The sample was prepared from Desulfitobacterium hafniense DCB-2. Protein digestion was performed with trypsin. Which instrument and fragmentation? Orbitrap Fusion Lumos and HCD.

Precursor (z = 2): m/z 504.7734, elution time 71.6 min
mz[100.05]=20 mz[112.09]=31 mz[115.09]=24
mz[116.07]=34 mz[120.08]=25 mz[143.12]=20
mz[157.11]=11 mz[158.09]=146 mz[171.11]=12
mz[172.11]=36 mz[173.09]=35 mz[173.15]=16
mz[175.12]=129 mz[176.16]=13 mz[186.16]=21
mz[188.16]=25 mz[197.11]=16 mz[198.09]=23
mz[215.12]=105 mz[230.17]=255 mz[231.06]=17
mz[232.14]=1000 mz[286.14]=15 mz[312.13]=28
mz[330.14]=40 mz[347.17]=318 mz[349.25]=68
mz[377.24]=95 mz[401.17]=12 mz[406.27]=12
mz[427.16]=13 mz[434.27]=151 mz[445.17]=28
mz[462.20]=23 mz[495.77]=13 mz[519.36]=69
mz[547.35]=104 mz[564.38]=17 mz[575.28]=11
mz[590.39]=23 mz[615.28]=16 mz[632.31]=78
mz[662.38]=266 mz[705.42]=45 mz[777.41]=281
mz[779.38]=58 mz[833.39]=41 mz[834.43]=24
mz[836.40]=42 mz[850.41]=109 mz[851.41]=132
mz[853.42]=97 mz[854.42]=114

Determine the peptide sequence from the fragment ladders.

Charge 2+ and m/z 504.7734 put the neutral mass of the precursor at 1007.532 Da.

y series (read from the C-terminus; start 19.018, water plus a proton):
y1 175.12: +156.10 = R
y2 232.14: +57.02 = G
y3 347.17: +115.03 = D
y4 462.20: +115.03 = D
y5 575.28: +113.08 = L/I
y6 632.31: +57.03 = G
From the last y ion up to MH+: 376.23 = F with the terminal +229.16

Here is the b series, read from the N-terminus and starting from a proton (1.007):
b1 377.24: +376.23 = F with the terminal +229.16
b2 434.27: +57.03 = G
b3 547.35: +113.08 = L/I
b4 662.38: +115.03 = D
b5 777.41: +115.03 = D
b6 834.43: +57.02 = G
Remaining mass between the last b ion and MH+ - H2O: 156.10 = R

Peptide matched to the spectrum: [TMT6plex]-FGLDDGR, computed mass 1007.524 Da. Telling L from I takes more than these masses.

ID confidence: 99%
Fragment ions:
| m/z | ion |
|---|---|
| 112.09 | Imm-R-NH3 |
| 120.08 | Imm-F |
| 143.12 | int. GL-CO |
| 157.11 | y1-H2O+ |
| 158.09 | y1-NH3+ |
| 171.11 | int. GL |
| 175.12 | y1+ |
| 215.12 | y2-NH3+ |
| 230.17 | whole tag |
| 231.06 | int. DD |
| 232.14 | y2+ |
| 286.14 | int. GLD |
| 330.14 | y3-NH3+ |
| 347.17 | y3+ |
| 349.25 | a1+ |
| 377.24 | b1+ |
| 401.17 | int. GLDD |
| 406.27 | a2+ |
| 434.27 | b2+ |
| 445.17 | y4-NH3+ |
| 462.20 | y4+ |
| 495.77 | precursor-H2O++ |
| 519.36 | a3+ |
| 547.35 | b3+ |
| 575.28 | y5+ |
| 615.28 | y6-NH3+ |
| 632.31 | y6+ |
| 662.38 | b4+ |
| 777.41 | b5+ |
| 834.43 | b6+ |